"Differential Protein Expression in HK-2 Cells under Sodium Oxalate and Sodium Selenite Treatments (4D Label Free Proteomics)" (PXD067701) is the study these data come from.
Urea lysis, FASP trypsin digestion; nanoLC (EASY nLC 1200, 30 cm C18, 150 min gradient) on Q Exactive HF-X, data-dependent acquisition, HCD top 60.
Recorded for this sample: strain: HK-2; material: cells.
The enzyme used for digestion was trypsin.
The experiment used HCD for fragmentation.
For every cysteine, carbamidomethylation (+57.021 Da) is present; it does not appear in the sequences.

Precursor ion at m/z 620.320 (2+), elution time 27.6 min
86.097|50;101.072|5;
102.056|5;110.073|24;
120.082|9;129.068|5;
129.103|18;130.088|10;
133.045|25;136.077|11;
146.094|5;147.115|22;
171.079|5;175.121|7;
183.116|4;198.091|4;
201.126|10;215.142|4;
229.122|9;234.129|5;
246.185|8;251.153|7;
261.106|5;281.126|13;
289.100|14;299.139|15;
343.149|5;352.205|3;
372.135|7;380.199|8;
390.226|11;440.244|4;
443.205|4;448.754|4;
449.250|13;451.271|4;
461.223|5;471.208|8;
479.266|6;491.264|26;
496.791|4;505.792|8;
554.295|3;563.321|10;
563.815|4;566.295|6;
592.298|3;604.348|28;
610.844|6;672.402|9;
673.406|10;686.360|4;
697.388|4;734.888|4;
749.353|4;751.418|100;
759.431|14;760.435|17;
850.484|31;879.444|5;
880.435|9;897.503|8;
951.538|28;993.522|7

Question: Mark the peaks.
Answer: 175.12: y(1) +R, 491.26: y(5), 604.35: y(6) +I, 751.42: y(7) +F, 850.48: y(8) +V, 951.54: y(9) +T, 129.07: b(2) +AG, 289.10: b(3) +C, 372.14: b(4)-H2O, 471.21: b(5)-H2O, 101.07: a(2), 261.11: a(3), 183.12: internal-TV-H2O, 201.13: internal-TV, 215.14: internal-IT, 86.10: imm(L/I), 120.08: imm(F), 133.05: imm(C(cam))

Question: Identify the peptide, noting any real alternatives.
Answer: AGCTVFITGASR (99%)